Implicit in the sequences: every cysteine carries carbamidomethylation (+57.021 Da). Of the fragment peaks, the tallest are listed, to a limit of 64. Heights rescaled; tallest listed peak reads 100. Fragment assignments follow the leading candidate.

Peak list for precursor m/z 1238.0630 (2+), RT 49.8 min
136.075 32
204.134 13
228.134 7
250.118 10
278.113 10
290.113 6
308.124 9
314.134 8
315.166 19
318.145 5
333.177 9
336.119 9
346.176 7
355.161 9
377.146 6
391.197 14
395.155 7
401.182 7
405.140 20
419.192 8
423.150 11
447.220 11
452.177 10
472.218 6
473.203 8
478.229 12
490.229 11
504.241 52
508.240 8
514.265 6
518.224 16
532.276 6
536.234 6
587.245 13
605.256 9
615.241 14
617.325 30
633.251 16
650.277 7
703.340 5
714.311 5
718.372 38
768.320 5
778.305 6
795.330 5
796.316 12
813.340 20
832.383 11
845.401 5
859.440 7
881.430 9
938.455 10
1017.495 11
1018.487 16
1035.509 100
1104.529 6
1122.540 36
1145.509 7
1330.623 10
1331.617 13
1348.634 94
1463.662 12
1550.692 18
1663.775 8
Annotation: 204.13 -> y2 | 333.18 -> y3 | 447.22 -> y4 | 504.24 -> y5 | 617.33 -> y6 | 718.37 -> y7 | 881.43 -> y8 | 938.46 -> y9 | 1035.51 -> y10 | 1122.54 -> y11 | 1348.63 -> y13 | 1463.66 -> y14 | 1550.69 -> y15 | 1663.78 -> y16 | 315.17 -> y3-H2O | 1017.50 -> y10-H2O | 1018.49 -> y10-NH3 | 1104.53 -> y11-H2O | 1330.62 -> y13-H2O | 1331.62 -> y13-NH3 | 405.14 -> b4-NH3 | 518.22 -> b5-NH3 | 795.33 -> b7-NH3 | 228.13 -> internal LN | 250.12 -> internal NY-CO | 278.11 -> internal NY | 290.11 -> internal GYS-H2O | 308.12 -> internal GYS | 314.13 -> internal PES | 318.15 -> internal PGY | 391.20 -> internal LNY | 419.19 -> internal PGYT | 478.23 -> internal YSLN | 532.28 -> internal PGYTL | 136.08 -> immonium Y
First choice: NGYSLNYLSDPESPGYTLGNEGK (0.99)
Theoretical neutral mass: 2474.1238 Da; Bonds covered: 14 of 22; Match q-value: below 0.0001

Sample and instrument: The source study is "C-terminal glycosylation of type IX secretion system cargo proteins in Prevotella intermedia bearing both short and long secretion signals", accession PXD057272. Taxonomy: Prevotella intermedia ATCC 25611 = DSM 20706. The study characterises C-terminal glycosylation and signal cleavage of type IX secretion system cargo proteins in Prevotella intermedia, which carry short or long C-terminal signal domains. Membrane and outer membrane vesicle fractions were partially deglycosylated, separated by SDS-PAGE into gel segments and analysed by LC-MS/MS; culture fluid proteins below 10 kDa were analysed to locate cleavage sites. Conditions of this sample: strain: ATCC 25611; medium: brain-heart infusion and tryptic soy broth with hemin, vitamin K and cysteine; time: 24 h growth. Digestion of the proteins employed trypsin. Instrument: Orbitrap Fusion Lumos.